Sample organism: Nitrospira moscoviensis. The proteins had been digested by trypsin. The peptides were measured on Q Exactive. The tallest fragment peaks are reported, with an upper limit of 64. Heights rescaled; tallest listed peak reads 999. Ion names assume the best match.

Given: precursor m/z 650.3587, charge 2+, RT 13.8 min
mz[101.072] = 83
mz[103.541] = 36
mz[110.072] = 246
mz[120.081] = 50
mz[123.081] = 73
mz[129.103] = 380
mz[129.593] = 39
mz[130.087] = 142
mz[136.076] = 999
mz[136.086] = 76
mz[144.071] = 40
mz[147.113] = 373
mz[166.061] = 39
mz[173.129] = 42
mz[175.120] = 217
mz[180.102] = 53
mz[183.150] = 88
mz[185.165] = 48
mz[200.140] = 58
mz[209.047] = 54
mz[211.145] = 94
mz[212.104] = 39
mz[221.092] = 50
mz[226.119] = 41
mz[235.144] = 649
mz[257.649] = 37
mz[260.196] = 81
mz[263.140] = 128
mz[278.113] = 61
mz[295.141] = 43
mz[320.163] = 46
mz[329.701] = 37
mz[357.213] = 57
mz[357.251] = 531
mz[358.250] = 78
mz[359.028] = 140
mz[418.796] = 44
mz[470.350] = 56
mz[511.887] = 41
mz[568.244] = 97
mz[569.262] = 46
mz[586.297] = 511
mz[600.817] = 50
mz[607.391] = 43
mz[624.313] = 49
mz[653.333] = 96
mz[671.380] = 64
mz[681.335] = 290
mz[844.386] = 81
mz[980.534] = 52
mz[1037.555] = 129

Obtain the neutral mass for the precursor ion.
Neutral mass: 1298.703 Da; formula: (m/z − 1.00728) × 2.

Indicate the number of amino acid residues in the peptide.
Number of residues: 12.

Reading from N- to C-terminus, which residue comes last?
Lysine, i.e. K.

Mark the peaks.
y1 +K	147.113
y2 +L	260.196
y3 +P	357.251
y5 +HI	607.391
y9	980.534
y10 +G	1037.555
y11++ +Y	600.817
b2 +VY	263.140
b3 +G	320.163
y1-H2O	129.103
y1-NH3	130.087
a2	235.144
IP-CO internal	183.150
IP internal	211.145
YG internal	221.092
YGG internal	278.113
immonium Q	101.072
immonium H	110.072
immonium Y	136.076

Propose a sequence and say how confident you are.
  VYGGQSTHIPLK | 99%

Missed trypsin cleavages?
No, none.

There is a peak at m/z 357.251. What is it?
m/z 357.251 is assigned as y3, that is, the last 3 residues (PLK), charge 1+.

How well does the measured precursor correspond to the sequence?
The calculated m/z is 650.3564, so the error is +3.5 ppm.